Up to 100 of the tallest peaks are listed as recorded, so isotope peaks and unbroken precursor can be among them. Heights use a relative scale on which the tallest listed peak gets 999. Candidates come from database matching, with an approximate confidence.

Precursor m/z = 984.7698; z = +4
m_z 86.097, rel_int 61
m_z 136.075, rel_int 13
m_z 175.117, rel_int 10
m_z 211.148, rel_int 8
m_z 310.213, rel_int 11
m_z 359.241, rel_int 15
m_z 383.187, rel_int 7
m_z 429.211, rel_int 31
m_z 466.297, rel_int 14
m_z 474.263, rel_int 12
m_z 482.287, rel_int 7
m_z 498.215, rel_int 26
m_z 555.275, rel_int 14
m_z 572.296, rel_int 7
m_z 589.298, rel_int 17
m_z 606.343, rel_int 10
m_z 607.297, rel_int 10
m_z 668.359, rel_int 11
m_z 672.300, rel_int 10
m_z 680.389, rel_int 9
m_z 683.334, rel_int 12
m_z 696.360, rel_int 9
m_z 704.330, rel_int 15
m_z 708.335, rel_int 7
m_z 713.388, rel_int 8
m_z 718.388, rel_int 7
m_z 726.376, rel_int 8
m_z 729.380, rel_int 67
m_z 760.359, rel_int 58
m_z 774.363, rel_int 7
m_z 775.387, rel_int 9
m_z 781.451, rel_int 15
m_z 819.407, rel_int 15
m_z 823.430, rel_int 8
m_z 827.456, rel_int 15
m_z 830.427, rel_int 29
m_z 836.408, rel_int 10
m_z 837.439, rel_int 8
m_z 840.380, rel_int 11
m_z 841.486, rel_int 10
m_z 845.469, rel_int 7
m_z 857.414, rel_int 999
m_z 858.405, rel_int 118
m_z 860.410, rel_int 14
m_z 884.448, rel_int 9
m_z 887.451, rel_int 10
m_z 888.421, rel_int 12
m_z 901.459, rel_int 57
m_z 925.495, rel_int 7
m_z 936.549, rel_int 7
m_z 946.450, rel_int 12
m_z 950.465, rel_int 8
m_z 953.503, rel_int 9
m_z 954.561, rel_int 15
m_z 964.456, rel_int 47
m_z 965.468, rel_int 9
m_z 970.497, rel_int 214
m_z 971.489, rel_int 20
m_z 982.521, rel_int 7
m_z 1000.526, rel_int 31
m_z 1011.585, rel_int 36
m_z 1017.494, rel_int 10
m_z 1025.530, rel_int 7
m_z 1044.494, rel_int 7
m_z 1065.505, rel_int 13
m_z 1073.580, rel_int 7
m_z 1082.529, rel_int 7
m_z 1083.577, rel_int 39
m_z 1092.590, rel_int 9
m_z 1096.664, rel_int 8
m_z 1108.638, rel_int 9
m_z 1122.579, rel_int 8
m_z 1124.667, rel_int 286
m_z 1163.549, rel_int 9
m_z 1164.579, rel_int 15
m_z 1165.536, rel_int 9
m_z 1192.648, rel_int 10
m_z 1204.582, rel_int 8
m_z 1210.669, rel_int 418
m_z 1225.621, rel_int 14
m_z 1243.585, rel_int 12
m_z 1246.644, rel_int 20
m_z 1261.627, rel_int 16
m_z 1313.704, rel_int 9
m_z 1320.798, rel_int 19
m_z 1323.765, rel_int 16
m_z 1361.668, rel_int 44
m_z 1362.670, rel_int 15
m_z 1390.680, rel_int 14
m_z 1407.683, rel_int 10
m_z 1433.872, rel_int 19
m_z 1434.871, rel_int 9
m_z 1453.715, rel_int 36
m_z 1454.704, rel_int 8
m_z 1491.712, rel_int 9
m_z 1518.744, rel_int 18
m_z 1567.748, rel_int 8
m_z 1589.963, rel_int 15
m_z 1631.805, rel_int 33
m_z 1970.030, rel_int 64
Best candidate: IAITEANKLGIPVIGVVDTNSSPEGVDYIIPGNDDAIR, 0.90
Modifications: none
Calculated monoisotopic mass: 3935.0528 Da
Explained intensity: 57%
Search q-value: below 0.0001
From protein: Small ribosomal subunit protein uS2 (rpsB, Q3KHB2)
Position in protein: 171-208
Protein's organism: Pseudomonas fluorescens
Stretches of unproven order: I1-N7, P12-V13, G15-V16, V17-V26, G32-N33, A36-I37
Peak labels: immonium L/I (86.097), immonium Y (136.075), y1 (175.117), internal-IPV (310.213), y3 (359.241), y8++ (429.211), y4 (474.263), y5 (589.298), b7-NH3 (696.360), b7 (713.388), y7 (760.359), y8-NH3 (840.380), b8 (841.486), y8 (857.414), b9-H2O (936.549), y18-H2O++ (950.465), b9 (954.561), y9 (970.497), b10 (1011.585), y10 (1083.577), b11 (1124.667), y22-NH3++ (1165.536), y24-NH3++ (1243.585), y11 (1246.644), b13 (1320.798), y12 (1361.668), y12 isotope (1362.670), b14 (1433.872), b14 isotope (1434.871), b16 (1589.963)

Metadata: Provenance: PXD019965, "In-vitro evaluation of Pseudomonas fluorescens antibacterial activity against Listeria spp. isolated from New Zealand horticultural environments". Taxonomy: Pseudomonas fluorescens. Recorded for this sample: material: cells; medium: BHI broth; time: 24 h growth; extract: whole-cell lysate, tryptic digest. The proteins underwent trypsin digestion. Acquisition instrument: TripleTOF 6600.